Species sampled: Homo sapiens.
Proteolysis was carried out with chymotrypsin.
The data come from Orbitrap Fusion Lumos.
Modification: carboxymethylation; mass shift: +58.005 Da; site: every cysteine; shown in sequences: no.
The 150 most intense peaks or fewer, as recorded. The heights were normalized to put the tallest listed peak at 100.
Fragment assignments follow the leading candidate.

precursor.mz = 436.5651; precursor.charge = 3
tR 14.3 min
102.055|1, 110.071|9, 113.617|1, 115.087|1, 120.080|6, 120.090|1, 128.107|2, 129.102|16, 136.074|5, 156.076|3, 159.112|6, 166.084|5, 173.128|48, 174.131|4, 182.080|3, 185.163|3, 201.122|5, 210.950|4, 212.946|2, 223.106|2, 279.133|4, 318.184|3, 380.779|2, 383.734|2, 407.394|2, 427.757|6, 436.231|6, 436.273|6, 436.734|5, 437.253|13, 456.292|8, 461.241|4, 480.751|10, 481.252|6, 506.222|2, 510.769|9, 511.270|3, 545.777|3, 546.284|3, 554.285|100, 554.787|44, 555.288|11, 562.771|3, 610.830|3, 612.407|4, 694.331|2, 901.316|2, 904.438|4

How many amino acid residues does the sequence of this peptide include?
Residue count: 14.

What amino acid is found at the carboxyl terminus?
Phenylalanine (F).

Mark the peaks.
[(166.084, "y1 +F"), (223.106, "y2 +G"), (694.331, "y8"), (461.241, "y10++ +AR"), (510.769, "y11++ +V"), (554.285, "y12++ +S"), (610.830, "y13++ +I"), (201.122, "b2 +SI"), (904.438, "y10-NH3"), (545.777, "y12-NH3++"), (173.128, "a2"), (120.080, "imm(F)"), (174.131, "a2 iso1"), (511.270, "y11++ iso1"), (546.284, "y12-NH3++ iso1"), (554.787, "y12++ iso1"), (555.288, "y12++ iso2")]

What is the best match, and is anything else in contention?
* SISVARGGGRGSGF, 99%

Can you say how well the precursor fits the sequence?
Calculated m/z 436.5653 implies an error of -0.6 ppm.

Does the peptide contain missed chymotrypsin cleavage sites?
No site was missed.

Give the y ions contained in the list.
y1, y2, y8, y10, y11, y12 and y13.